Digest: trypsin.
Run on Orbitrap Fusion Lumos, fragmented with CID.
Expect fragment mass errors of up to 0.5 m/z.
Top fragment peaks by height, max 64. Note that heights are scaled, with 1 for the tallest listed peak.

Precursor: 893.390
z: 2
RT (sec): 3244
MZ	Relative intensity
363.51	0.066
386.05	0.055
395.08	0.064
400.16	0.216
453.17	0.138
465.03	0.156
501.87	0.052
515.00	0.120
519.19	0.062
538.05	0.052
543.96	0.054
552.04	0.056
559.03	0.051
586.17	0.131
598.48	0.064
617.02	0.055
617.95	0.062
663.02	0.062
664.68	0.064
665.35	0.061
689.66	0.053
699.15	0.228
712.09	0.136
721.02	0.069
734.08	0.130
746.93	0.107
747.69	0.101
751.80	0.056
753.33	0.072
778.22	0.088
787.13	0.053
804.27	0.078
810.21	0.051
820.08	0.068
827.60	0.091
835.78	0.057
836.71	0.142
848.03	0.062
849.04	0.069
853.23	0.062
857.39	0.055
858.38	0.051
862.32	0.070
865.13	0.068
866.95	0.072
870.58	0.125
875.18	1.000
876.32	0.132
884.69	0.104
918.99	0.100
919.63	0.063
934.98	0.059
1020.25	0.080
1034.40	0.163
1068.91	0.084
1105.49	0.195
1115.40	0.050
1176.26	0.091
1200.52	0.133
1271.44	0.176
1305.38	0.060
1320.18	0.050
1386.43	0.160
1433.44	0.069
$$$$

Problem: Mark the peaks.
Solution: y3 +PQR (400.16); y4 +D (515.00); y5 +A (586.17); y6 +I (699.15); y7 +Y (862.32); y9 +DG (1034.40); y10 +A (1105.49); y11 +A (1176.26); y12 +E (1305.38); b11 (1200.52); b12 +A (1271.44); b13 +D (1386.43); b6-18 (663.02); b7-18 (734.08); a4 (453.17)

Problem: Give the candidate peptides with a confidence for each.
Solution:
1. EYGMEAADGYIADPQR, probability 99%

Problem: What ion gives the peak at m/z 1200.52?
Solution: The peak at m/z 1200.52 belongs to b11, i.e. the first 11 residues (EYGMEAADGYI), charge 1+.